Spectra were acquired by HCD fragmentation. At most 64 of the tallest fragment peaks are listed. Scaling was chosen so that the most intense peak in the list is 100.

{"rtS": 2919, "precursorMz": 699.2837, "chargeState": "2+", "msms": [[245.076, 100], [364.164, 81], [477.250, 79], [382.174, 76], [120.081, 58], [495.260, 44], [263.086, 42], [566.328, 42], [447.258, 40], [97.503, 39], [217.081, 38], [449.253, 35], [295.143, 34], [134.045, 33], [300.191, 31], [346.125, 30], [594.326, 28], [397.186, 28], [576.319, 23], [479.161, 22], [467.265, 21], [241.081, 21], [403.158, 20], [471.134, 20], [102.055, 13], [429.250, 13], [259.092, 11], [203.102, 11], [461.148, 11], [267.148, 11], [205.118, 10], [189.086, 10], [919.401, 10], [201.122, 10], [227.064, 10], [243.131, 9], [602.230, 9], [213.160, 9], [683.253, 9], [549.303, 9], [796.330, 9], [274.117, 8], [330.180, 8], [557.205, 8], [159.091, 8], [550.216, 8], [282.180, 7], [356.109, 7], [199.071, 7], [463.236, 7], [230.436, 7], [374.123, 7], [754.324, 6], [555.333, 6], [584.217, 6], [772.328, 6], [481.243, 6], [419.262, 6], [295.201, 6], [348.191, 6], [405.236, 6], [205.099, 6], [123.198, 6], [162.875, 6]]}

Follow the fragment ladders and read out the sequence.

Taking the precursor at m/z 699.2837 with its charge of 2+, we get a neutral mass of 1396.553 Da.

y ladder (C-terminus first), start = water + proton (19.018):
y1 134.045: +115.027 = D
y2 263.086: +129.041 = E
y4 479.161: +216.075 = a gap that fits C + L/I, or D + T, or E + S (order open)
y6 683.253: +204.092 = a gap that fits F + G (order open)
y7 796.330: +113.077 = L/I
From the end of the y ladder to the whole peptide (MH+): 601.23 = a gap, left open

The b-ion series, read from the N-terminus, with a start of 1.007 (one proton):
b2 259.092: +258.085 = a mass that would fit E + E
b3 374.123: +115.031 = D
b5 602.230: +228.107 = a gap that fits D + L/I, or E + V, or M + P (order open)
b7 772.328: +170.098 = a gap that fits A + V, or G + L/I (order open)
b8 919.401: +147.073 = F

Between the cleavages of b 772.328 and y 683.253, by the precursor mass: 57.01 = G

From these steps alone: [258.085]D[228.107]LGF[216.075]ED. Mass does not tell L from I, so L stands for either.

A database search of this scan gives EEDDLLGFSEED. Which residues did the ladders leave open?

258.085 = EE (calculated 258.085)
228.107 = DL (calculated 228.111)
216.075 = SE (calculated 216.075)
Peptide mass: 1396.552 Da (calculated).

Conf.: 99%
Fragment assignments: 102.055: a1 | 120.081: Imm-F | 134.045: y1 | 241.081: b2-H2O | 245.076: y2-H2O | 259.092: b2 | 263.086: y2 | 346.125: a3 | 356.109: b3-H2O | 374.123: b3 | 461.148: y4-H2O | 471.134: b4-H2O | 479.161: y4 | 584.217: b5-H2O | 602.230: b5 | 683.253: y6 | 754.324: b7-H2O | 772.328: b7 | 796.330: y7 | 919.401: b8